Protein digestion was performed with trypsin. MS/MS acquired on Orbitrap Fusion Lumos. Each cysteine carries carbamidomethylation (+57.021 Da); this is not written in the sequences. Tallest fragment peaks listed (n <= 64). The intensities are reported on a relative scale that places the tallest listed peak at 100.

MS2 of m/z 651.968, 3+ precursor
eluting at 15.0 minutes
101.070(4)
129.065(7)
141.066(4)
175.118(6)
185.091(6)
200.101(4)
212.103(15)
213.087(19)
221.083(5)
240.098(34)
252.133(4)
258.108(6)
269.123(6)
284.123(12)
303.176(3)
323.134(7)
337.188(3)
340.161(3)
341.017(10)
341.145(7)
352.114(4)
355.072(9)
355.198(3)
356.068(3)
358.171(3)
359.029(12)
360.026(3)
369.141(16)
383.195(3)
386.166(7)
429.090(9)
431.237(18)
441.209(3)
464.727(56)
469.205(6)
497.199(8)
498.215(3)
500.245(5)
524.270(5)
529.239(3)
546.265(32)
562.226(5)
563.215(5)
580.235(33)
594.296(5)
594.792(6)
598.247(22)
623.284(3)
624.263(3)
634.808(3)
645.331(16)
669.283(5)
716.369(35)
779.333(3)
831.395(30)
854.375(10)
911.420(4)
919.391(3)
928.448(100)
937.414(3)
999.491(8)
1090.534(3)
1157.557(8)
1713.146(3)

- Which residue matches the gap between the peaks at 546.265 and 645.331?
  Here the gap is 99.066, a match for valine (V) with its residue mass of 99.068.

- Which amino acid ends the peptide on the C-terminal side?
  Arginine (R)

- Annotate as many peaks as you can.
  y1 +R: 175.12
y2 +Q: 303.18
y3 +Q: 431.24
y4 +D: 546.27
y5 +V: 645.33
y6 +A: 716.37
y7 +D: 831.40
y8 +P: 928.45
y8 2+: 464.73
y9 +A: 999.49
y9 2+: 500.25
y11 +GT: 1157.56
b2 +[-17.0265]-QQ: 240.10
b3 +E: 369.14
b4 +Q: 497.20
b5 +T: 598.25
b6 +A: 669.28
y4-NH3: 529.24
y8-NH3: 911.42
b3-NH3: 352.11
b5-H2O: 580.24
b7-H2O: 779.33
a2: 212.10
a3: 341.15
a4: 469.21
int PD-CO: 185.09
int AQ: 200.10
int PD: 213.09
int QE: 258.11
int APD: 284.12
int TAQG: 358.17
int PDAV: 383.20
int QEQ: 386.17
Q immonium: 101.07

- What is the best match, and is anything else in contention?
  [-17.0265]-QQEQTAQGTAPDAVDQQR (very high)

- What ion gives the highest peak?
  For m/z 928.448, the assignment is y8: the last 8 residues (PDAVDQQR), charge 1+.

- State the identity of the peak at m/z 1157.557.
  You are looking at y11 at m/z 1157.557, which corresponds to the last 11 residues (GTAPDAVDQQR), charge 1+.